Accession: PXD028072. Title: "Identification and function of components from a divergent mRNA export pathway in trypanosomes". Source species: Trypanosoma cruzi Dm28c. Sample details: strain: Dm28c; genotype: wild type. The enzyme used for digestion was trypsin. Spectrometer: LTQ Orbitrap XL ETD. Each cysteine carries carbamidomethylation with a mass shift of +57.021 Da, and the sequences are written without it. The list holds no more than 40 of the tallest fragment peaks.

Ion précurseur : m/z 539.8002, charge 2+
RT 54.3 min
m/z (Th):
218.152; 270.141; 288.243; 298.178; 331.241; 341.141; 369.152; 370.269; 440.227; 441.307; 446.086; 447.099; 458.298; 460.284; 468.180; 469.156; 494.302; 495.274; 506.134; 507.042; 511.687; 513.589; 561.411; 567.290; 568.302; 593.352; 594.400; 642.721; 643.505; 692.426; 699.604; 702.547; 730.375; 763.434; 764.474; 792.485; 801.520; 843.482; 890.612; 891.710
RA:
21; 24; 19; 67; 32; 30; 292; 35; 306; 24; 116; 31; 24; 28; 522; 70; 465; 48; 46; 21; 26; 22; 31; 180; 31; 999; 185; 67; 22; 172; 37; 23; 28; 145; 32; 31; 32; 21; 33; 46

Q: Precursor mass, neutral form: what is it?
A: 1077.586 Da [(m/z − 1.00728) × 2].

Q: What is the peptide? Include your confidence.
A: EWAVVYIAK
Confidence in the match: 99%

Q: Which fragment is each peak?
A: 218.152 [y2+], 331.241 [y3+], 369.152 [b3-H2O+], 494.302 [y4+], 567.290 [b5-H2O+], 568.302 [b5-H2O+ 13C], 593.352 [y5+], 692.426 [y6+], 730.375 [b6-H2O+]

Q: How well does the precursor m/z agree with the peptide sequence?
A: The computed m/z is 539.8002; the error is therefore 0.0 ppm.

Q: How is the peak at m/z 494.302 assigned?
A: Ion y4+ is the peak at m/z 494.302: the last 4 residues (YIAK), charge 1+.